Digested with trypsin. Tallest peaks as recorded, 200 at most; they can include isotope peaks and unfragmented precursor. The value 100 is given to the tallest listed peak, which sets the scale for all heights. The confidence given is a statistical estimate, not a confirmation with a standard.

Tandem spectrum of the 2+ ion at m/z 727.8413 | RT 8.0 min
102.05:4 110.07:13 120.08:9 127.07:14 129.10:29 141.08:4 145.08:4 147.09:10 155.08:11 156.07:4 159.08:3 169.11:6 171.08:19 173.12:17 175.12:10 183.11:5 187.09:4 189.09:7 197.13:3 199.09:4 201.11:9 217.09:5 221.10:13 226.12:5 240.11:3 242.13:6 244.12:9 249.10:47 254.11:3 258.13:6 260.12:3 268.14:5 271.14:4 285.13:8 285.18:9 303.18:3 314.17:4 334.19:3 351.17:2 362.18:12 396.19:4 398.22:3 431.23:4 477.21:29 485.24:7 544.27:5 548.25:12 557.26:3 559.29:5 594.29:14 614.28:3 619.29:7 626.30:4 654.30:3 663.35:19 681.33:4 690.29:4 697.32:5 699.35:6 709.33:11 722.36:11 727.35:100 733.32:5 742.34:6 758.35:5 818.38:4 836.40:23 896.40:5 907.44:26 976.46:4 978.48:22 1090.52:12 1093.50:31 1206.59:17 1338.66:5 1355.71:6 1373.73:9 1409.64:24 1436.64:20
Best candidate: (-17.03)-QHLDAANYQQQR
Conf.: 99%
Molecular formula: C61H91N21O21; Precursor mass error: -1.2 ppm; Backbone bonds with an ion: 10 of 11; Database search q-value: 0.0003; Order not fixed by the main ion series: Q1-H2
Peak labels: 110.07 (H immonium), 175.12 (y1+), 221.10 (a2+), 249.10 (b2+), 303.18 (y2+), 334.19 (a3+), 362.18 (b3+), 431.23 (y3+), 477.21 (b4+), 548.25 (b5+), 559.29 (y4+), 619.29 (b6+), 722.36 (y5+), 733.32 (b7+), 836.40 (y6+), 896.40 (b8+), 907.44 (y7+), 978.48 (y8+), 1093.50 (y9+), 1206.59 (y10+)